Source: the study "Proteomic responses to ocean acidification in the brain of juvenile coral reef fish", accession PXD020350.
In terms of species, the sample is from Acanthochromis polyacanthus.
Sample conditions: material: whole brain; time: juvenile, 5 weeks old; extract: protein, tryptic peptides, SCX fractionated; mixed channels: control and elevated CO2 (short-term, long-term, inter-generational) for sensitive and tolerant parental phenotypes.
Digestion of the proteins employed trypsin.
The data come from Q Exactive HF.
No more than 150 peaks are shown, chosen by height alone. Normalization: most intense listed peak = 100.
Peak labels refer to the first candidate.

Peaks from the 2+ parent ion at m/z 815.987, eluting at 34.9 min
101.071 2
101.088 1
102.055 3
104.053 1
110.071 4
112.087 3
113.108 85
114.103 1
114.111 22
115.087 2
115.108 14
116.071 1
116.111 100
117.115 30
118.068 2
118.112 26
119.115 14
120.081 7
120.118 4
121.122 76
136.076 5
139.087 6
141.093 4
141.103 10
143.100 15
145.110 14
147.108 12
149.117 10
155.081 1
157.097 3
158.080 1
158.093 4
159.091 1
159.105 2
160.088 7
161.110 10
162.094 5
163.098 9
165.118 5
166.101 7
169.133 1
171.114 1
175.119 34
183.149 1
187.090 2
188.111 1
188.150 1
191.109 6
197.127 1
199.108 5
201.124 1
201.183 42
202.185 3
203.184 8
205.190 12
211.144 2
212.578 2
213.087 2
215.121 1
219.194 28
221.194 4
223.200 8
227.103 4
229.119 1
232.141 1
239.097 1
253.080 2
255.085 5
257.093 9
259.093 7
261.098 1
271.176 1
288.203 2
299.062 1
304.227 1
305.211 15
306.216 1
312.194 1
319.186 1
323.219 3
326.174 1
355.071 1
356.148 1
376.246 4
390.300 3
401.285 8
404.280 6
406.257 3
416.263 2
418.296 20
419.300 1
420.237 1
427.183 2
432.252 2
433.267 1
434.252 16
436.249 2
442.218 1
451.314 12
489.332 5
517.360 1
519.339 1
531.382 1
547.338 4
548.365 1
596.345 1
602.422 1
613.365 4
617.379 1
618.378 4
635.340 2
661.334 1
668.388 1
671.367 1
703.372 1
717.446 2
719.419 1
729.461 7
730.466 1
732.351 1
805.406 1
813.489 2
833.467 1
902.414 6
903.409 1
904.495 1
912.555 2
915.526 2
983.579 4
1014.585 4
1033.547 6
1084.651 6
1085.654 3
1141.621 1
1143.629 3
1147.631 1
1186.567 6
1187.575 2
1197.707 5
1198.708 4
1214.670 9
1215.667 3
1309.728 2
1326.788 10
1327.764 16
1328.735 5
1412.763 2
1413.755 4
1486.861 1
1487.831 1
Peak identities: 175.119 is y1, 288.203 is y2, 401.285 is y3, 613.365 is y5, 813.489 is y7, 912.555 is y8, 983.579 is y9, 1084.651 is y10, 1197.707 is y11, 434.252 is b1, 547.338 is b2, 719.419 is b4, 158.093 is y1-NH3, 271.176 is y2-NH3, 596.345 is y5-NH3, 406.257 is a1, 519.339 is a2, 102.055 is imm(E), 112.087 is imm(R-NH3), 305.211 is whole tag, 113.108 is reporter ion, 114.103 is reporter ion, 114.111 is reporter ion, 115.108 is reporter ion, 116.111 is reporter ion, 117.115 is reporter ion, 118.112 is reporter ion, 119.115 is reporter ion, 120.118 is reporter ion, 121.122 is reporter ion, 306.216 is whole tag iso1, 1085.654 is y10 iso1, 1198.708 is y11 iso1
Matches:
1. [iTRAQ8plex]-ELTAVSLPDIIR (prob. 0.99)
Modified residues: an iTRAQ 8-plex tag on the N-terminus; Formula: C66[13C]7H127N18[15N]O22; Calculated mass: 1629.9608 Da; Intensity explained: 50%; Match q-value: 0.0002; Observed mass: 1629.959 Da; Residues whose order the peaks leave open: S6-L7, P8-D9